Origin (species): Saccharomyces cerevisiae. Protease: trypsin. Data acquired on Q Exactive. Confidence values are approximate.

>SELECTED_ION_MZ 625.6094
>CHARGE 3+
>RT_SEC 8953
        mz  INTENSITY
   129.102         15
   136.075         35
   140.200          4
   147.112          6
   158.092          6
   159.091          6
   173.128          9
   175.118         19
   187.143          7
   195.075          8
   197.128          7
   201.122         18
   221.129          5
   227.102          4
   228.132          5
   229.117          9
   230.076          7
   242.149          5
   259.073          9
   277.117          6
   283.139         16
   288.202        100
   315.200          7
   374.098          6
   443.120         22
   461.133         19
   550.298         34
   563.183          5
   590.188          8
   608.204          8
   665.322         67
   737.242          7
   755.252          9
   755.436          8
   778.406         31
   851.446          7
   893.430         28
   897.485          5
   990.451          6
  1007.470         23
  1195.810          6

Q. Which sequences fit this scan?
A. EM[+15.9949]DSFEINDLDFDLR, probability 0.99

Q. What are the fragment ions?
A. 175.118 -> y1; 288.202 -> y2; 550.298 -> y4; 665.322 -> y5; 778.406 -> y6; 893.430 -> y7; 1007.470 -> y8; 755.252 -> b6; 158.092 -> y1-NH3; 990.451 -> y8-NH3; 259.073 -> b2-H2O; 374.098 -> b3-H2O; 461.133 -> b4-H2O; 608.204 -> b5-H2O; 737.242 -> b6-H2O; 201.122 -> DL-CO internal; 228.132 -> IN internal; 229.117 -> DL internal; 230.076 -> ND internal; 277.117 -> FE internal